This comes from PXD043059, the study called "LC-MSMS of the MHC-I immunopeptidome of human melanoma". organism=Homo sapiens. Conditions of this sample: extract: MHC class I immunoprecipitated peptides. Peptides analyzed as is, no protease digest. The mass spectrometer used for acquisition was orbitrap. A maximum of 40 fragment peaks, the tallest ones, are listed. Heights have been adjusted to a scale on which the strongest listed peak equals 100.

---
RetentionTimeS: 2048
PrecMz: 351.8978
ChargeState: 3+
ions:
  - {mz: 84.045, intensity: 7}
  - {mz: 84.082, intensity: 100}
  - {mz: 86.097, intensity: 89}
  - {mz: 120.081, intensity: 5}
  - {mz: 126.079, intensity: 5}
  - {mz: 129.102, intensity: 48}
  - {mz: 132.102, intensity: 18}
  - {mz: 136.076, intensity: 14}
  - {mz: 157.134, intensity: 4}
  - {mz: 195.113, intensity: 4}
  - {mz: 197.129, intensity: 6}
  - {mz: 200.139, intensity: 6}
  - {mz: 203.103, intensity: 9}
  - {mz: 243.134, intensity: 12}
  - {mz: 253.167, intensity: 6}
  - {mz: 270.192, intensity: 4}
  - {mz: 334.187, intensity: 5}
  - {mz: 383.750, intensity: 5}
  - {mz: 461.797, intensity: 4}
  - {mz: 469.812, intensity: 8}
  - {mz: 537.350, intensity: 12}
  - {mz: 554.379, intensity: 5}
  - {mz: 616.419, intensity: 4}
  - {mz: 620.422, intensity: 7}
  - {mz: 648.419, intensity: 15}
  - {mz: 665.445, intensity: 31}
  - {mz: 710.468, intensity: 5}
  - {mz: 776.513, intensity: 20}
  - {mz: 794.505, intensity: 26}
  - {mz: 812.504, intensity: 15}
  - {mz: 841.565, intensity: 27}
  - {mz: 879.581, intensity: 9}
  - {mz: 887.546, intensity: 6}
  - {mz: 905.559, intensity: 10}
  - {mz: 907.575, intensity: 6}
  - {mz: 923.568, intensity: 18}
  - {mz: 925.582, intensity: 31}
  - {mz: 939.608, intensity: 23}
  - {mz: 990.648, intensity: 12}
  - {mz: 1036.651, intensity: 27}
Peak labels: 84.05 = immonium E-H2O | 84.08 = immonium K-NH3 | 86.10 = immonium L/I | 132.10 = y1 | 243.13 = y2-H2O | 461.80 = b8 2+ | 648.42 = b6-NH3 | 665.45 = b6 | 776.51 = b7-NH3 | 812.50 = y7 | 905.56 = b8-NH3 | 907.58 = y8-H2O | 925.58 = y8
Candidate: KIRPVAKEL (almost certain, 99%)
Modified residues: none; Elemental formula: C48H88N14O12; Calculated mass: 1052.6706 Da; Share of listed intensity explained: 54%; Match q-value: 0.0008; Source protein: KICSTOR complex protein kaptin (KPTN, Q9Y664); Position in protein: 61-69; Measured neutral mass: 1052.672 Da